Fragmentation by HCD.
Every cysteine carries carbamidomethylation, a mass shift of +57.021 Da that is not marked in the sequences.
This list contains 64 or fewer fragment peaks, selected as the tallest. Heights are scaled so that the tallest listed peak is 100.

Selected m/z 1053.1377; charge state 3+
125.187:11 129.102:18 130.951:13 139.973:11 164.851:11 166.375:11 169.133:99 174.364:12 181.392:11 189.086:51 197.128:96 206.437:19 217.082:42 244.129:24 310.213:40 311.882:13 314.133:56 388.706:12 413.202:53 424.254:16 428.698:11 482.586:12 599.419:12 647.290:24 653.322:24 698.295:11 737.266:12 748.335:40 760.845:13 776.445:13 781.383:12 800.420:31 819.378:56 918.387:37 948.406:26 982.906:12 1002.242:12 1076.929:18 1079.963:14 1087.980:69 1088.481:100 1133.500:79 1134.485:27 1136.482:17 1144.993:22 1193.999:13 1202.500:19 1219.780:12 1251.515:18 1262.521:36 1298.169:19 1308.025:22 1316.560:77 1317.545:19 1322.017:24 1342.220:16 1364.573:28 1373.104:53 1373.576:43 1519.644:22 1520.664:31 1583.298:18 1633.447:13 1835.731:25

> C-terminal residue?
That is glutamine (Q).

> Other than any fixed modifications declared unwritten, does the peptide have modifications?
No modifications to list.

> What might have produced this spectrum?
  SEPVINNDNPLESNDEKEGQEATCSRPQ, firm, 99%

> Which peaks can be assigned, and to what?
y19(2+) M+1 1088.48, int(PV-28) 169.13, int(PV) 197.13, y10 1133.50, y23(2+) 1316.56, y19(2+) 1087.98, y7 819.38, b3 314.13, y24(2+) 1373.10, b4 413.20, a2 189.09, b2 217.08, y6 748.34, int(PVI) 310.21, y16(2+) 918.39, y11 1262.52, y24-17(2+) 1364.57, y8 948.41, y5 647.29, int(PVINND) 653.32, y2 244.13, y23-17(2+) 1308.03, y20(2+) 1144.99, y21(2+) 1202.50, y20-17(2+) 1136.48, int(PVIN) 424.25, y21-17(2+) 1194.00, y17(2+) 982.91